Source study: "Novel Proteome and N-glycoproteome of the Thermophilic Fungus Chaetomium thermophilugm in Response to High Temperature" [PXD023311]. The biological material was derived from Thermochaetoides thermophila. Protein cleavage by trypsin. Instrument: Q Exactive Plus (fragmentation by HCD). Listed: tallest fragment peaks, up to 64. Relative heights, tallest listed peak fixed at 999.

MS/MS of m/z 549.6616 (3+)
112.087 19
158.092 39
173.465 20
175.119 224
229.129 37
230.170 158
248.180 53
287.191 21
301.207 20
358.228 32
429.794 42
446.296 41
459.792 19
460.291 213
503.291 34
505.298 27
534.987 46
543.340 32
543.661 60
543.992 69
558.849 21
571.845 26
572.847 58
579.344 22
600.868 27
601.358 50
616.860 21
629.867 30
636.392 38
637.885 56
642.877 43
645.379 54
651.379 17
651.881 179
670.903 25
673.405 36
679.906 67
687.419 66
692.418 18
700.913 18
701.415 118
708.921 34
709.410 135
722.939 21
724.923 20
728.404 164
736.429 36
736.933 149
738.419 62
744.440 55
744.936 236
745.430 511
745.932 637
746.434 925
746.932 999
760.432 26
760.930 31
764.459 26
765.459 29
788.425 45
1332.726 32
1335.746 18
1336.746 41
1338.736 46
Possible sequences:
#1 [TMT6plex]-GAFGK[TMT6plex]PQGTVAR [0.99]
Formula: C68[13C]8H125N19[15N]2O19; Calculated mass: 1645.9670 Da; Backbone bonds with an ion: 9 of 11; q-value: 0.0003; Source protein: 60S ribosomal protein L10-like protein (CTHT_0063830, G0SEI1); Residues: 117-128; Protein's organism: Chaetomium thermophilum; Neutral mass: 1645.963 Da; Residues whose order the peaks leave open: G4-K5, P6-Q7
Identified fragments: 112.09 (imm R-17), 158.09 (y1-17), 175.12 (y1), 229.13 (y2-17), 230.17 (tag ion), 287.19 (b1), 358.23 (b2), 460.29 (b5^2), 503.29 (y5), 505.30 (b3), 543.66 (precursor-18^3), 543.99 (precursor-17^3), 571.85 (y9^2), 572.85 (b7^2), 601.36 (b8^2), 642.88 (b9-18^2), 645.38 (y10^2), 651.88 (b9^2), 701.42 (b10^2), 728.40 (y7), 736.93 (b11^2)